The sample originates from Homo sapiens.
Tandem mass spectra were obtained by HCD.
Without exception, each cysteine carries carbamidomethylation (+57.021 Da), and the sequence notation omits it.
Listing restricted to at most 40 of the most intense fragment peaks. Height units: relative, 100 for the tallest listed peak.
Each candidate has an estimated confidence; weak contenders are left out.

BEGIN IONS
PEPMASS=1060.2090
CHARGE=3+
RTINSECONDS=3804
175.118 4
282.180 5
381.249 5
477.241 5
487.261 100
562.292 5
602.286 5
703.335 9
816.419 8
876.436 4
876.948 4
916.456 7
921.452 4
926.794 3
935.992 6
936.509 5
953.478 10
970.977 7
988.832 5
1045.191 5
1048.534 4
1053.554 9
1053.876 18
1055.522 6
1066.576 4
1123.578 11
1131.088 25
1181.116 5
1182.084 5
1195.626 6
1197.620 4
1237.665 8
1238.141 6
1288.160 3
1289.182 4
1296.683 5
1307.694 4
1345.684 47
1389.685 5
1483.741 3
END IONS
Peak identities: 175.118 (y1), 282.180 (internal PAI), 381.249 (internal PAIV), 477.241 (y8(2+)), 487.261 (y4), 562.292 (y10(2+)), 602.286 (y5), 703.335 (y6), 816.419 (y7), 876.436 (y17(2+)), 953.478 (y8), 1048.534 (y9-18), 1066.576 (y9), 1123.578 (y10), 1131.088 (y22(2+)), 1182.084 (b23(2+)), 1289.182 (b25(2+)), 1307.694 (y12)
Top hit: [Acetyl]-LSVCSSNKPAIVEAGGMQALGLHLTDPSQR
Match confidence: 90%
Modified residues: acetylation on the N-terminus
Molecular formula: C134H224N40O45S2
Calculated mass: 3177.5911 Da
Matched intensity: 55%
Backbone bonds with an ion: 11 of 29
Protein match: Catenin beta-1 (CTNNB1, P35222)
Residues whose order the peaks leave open: L1-K8, P9-E13, A14-Q18, A19-L20, P27-Q29